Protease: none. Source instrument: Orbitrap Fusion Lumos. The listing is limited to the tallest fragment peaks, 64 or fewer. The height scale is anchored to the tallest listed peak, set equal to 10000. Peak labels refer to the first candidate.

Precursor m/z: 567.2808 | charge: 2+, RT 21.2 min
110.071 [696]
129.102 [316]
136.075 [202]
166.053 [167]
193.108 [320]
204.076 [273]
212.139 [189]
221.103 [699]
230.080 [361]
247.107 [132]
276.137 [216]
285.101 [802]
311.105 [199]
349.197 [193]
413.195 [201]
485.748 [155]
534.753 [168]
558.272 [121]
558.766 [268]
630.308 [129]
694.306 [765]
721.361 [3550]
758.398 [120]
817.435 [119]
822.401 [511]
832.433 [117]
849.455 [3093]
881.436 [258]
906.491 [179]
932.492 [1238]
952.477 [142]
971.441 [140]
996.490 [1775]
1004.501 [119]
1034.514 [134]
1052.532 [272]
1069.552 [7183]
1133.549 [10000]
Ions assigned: 721.361 (y6), 849.455 (y7 +K), 996.490 (y8 +M(+15.99)), 285.101 (b2 +HM(+15.99)), 413.195 (b3 +K), 881.436 (b7), 952.477 (b8 +A), 832.433 (y7-NH3), 932.492 (y8-CH4SO), 221.103 (b2-CH4SO), 349.197 (b3-CH4SO), 817.435 (b7-CH4SO), 558.272 (precursor-H2O++), 558.766 (precursor-NH3++), 1133.549 (precursor), 110.071 (imm H), 136.075 (imm Y)
Best candidate: HM(+15.99)KPQSRAY (secure)
PTMs: oxidation on M2 | Formula: C48H76N16O14S | Precursor error: +2.0 ppm | Matched intensity: 66% | Protein match: POC1 centriolar protein homolog A (POC1A, Q8NBT0) | Residues: 47-55 | Measured neutral mass: 1132.547 Da